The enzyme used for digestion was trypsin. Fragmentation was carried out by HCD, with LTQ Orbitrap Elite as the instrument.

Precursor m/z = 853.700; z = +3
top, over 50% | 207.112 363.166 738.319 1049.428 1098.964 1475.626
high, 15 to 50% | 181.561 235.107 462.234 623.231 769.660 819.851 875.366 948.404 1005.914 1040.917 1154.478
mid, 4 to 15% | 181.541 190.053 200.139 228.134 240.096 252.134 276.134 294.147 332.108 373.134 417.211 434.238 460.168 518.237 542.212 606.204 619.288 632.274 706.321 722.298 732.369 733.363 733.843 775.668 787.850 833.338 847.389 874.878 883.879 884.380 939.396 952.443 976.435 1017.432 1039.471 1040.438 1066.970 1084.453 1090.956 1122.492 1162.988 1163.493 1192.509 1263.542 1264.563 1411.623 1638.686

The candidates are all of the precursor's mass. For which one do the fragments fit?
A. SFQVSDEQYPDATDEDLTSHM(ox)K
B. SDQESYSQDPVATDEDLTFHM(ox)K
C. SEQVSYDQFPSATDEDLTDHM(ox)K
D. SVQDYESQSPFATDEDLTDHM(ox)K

Chosen: A (SFQVSDEQYPDATDEDLTSHM(ox)K).

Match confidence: high, 99%
Ion assignments: 294.147 y2 +M(ox)K; 518.237 y4 +SH; 619.288 y5 +T; 732.369 y6 +L; 847.389 y7 +D; 976.435 y8 +E; 1192.509 y10 +TD; 1263.542 y11 +A; 632.274 y11^2+; 1475.626 y13 +PD; 738.319 y13^2+; 1638.686 y14 +Y; 819.851 y14^2+; 883.879 y15^2+ +Q; 948.404 y16^2+ +E; 1005.914 y17^2+ +D; 1049.428 y18^2+ +S; 1098.964 y19^2+ +V; 1162.988 y20^2+ +Q; 775.668 y20^3+; 235.107 b2 +SF; 363.166 b3 +Q; 462.234 b4 +V; 1084.453 b9; 1411.623 y13-CH4SO; 706.321 y13-CH4SO^2+; 787.850 y14-CH4SO^2+; 874.878 y15-H2O^2+; 875.366 y15-NH3^2+; 939.396 y16-H2O^2+; 1017.432 y18-CH4SO^2+; 1040.917 y18-NH3^2+; 1066.970 y19-CH4SO^2+; 1154.478 y20-NH3^2+; 1163.493 b10-H2O; 207.112 a2; 434.238 a4; 200.139 internal QV-CO; 228.134 internal QV; 276.134 internal FQ; 332.108 internal SDE; 373.134 internal DEQ; 460.168 internal SDEQ; 884.380 y15^2+ 13C